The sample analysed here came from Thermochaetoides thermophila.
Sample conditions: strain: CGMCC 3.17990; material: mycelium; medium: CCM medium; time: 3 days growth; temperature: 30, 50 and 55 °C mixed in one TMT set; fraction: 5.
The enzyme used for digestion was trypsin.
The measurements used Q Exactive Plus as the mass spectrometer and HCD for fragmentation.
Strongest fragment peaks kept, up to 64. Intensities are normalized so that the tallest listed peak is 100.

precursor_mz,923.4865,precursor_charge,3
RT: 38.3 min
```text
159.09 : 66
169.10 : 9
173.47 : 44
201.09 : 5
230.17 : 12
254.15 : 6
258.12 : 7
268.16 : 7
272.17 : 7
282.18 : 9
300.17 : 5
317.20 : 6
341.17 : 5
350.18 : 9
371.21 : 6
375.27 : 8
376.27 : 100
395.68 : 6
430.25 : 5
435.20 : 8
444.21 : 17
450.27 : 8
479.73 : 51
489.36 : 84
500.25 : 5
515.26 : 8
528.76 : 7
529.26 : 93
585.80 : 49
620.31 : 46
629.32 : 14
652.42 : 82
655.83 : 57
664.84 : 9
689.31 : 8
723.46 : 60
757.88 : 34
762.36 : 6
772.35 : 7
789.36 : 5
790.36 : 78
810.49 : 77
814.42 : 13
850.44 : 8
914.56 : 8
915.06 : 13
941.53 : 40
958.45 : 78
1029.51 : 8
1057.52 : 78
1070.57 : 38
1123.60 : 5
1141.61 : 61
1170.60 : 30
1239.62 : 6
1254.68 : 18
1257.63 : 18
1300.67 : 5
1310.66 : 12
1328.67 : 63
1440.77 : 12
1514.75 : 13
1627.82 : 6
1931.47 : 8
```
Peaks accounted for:
y1 +K(+229.16): 376.27
y2 +I: 489.36
y3 +Y: 652.42
y4 +A: 723.46
y5 +S: 810.49
y6 +M: 941.53
y7 +E: 1070.57
y8 +A: 1141.61
y9 +I: 1254.68
y10 +W: 1440.77
b1 +(+229.16)-S: 317.20
b4 +PDC(+57.02): 689.31
b5 +T: 790.36
b7 +PA: 958.45
b8 +V: 1057.52
b9 +L: 1170.60
b10 +S: 1257.63
b11 +A: 1328.67
b12 +W: 1514.75
b13 +I: 1627.82
y8-H2O: 1123.60
b5-H2O: 772.35
b10-H2O: 1239.62
b11-H2O: 1310.66
a5: 762.36
a11: 1300.67
PA internal: 169.10
AE internal: 201.09
AW internal: 258.12
PAV internal: 268.16
WI-CO internal: 272.17
WI internal: 300.17
AWI internal: 371.21
WIAE internal: 500.25
immonium W: 159.09
whole tag: 230.17
Best match: (+229.16)-SPDC(+57.02)TPAVLSAWIAEMSAYIK(+229.16)
Probability: 0.99
Calculated monoisotopic mass: 2767.4331 Da
Intensity explained: 67%
Bond coverage: 17 of 20
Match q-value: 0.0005
Organism: Chaetomium thermophilum
Measured neutral mass: 2767.438 Da
Stretches of unproven order: P2-C4, P6-A7